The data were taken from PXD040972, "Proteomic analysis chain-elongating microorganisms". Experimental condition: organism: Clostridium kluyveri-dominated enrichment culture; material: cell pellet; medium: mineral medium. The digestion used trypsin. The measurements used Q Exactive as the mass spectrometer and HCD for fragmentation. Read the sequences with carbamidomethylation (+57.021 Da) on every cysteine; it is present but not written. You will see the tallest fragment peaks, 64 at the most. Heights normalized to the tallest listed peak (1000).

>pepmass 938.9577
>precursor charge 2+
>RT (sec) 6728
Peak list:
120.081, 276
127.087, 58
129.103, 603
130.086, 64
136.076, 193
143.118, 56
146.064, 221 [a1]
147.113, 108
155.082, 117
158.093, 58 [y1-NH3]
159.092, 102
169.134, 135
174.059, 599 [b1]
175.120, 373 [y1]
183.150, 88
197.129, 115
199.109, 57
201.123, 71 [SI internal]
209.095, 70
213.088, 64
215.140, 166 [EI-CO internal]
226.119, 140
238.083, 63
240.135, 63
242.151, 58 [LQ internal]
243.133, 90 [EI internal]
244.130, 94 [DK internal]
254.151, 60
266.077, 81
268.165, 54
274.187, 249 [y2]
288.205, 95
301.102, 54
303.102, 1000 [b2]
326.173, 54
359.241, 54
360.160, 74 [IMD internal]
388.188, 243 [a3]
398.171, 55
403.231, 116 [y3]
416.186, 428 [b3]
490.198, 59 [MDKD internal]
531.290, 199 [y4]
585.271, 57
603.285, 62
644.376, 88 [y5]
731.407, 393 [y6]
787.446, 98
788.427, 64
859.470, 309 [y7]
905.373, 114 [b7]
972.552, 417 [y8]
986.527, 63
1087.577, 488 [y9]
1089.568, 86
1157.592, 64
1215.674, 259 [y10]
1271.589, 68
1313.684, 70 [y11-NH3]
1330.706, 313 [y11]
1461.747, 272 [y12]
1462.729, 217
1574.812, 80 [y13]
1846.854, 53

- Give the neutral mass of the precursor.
  1875.901 Da. Working: subtract the proton mass 1.00728 from the m/z, then multiply by 2.

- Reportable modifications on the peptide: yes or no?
  Yes, this peptide carries acetylation on the N-terminus.

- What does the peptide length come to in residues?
  Length: 15 residues.

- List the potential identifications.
  [Acetyl]-MEIMDKDLQSIQEVR [99%]